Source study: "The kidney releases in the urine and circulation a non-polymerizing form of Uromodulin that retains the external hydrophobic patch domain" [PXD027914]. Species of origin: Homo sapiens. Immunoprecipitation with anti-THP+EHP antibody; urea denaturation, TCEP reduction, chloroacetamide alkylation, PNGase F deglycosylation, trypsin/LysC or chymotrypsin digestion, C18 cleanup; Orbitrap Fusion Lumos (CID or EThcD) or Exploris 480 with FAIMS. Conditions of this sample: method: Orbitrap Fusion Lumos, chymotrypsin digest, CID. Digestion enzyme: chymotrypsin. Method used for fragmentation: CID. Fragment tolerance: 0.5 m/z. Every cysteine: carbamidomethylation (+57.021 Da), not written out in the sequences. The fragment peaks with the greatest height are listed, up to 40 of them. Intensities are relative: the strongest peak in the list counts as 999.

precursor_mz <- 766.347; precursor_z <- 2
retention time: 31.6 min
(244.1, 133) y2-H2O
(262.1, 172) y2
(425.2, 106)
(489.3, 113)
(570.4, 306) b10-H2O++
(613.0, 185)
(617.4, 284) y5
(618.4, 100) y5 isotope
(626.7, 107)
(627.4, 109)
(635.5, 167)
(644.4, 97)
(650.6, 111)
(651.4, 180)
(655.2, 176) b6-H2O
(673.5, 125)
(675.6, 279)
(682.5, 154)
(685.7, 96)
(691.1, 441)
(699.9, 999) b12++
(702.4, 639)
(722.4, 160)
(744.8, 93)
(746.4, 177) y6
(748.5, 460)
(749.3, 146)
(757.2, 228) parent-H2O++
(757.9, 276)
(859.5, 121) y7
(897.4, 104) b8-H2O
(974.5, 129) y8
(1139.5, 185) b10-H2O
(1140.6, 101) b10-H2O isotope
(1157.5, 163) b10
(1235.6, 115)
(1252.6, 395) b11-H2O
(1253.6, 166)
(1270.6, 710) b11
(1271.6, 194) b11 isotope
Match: EEANNDLENKIQD - 0.98
Mods: none
Elemental formula: C61H98N18O28
Theoretical neutral mass: 1530.6798 Da
Explained intensity: 52%
Cleavages seen: 7 of 12
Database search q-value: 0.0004
Measured neutral mass: 1530.679 Da
Peptide ends: one end was not made by the enzyme
Residues whose order the peaks leave open: E1-N5, N9-K10